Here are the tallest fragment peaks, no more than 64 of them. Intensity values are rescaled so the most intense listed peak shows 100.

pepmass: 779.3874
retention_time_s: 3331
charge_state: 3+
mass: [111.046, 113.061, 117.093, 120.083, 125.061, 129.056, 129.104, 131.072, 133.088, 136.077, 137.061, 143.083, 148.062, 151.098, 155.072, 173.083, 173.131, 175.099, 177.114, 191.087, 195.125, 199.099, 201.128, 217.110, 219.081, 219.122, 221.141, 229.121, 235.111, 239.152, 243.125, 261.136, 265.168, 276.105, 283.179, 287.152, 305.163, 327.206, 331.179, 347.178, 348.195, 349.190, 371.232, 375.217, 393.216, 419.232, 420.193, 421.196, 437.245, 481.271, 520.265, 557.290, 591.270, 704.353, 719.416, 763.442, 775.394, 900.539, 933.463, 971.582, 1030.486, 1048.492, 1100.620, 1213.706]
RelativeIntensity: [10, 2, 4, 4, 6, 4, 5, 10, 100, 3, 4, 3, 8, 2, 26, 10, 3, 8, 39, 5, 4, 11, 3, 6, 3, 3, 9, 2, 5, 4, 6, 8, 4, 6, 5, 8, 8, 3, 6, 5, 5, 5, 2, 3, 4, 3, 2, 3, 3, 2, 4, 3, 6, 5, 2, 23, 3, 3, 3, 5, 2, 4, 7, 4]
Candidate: SMGVTVEGVDLTVDGTAIKEDAE
Reliability: 90%
PTMs: none; Molecular formula: C97H162N24O40S; Share of listed intensity explained: 10%; Bond coverage: 8 of 22; Order not shown by the fragments: S1-M2, V4-V13, G15-T16, K19-A22
Assigned peaks: 148.062 is y1, 591.270 is y5, 276.105 is b3, 704.353 is y6, 191.087 is a2, 1048.492 is y10, 219.081 is b2, 775.394 is y7, 933.463 is y9, 1030.486 is y10-H2O

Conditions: Sample details: material: bacterial cells; medium: meat simulation medium; time: exponential growth phase. Protease used: trypsin. The instrument in this experiment was Q Exactive HF-X; ions were fragmented by HCD.